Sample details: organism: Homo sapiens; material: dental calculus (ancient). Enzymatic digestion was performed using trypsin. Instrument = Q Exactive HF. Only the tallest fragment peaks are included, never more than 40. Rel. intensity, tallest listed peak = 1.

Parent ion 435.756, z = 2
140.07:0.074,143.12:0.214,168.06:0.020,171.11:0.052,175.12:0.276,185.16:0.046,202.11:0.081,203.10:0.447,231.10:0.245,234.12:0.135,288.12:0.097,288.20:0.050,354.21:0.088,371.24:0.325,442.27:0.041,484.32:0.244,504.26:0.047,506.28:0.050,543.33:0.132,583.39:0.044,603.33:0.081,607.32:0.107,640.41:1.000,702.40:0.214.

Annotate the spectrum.
y1 = 175.12 | a2 = 203.10 | b2 = 231.10 | b3 = 288.12 | y3-NH3 = 354.21 | y3 = 371.24 | y4 = 484.32 | y5 = 583.39 | y6 = 640.41

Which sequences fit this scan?
1) TEGVIPVR, 98%

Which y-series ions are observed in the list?
y1, y3, y4, y5 and y6.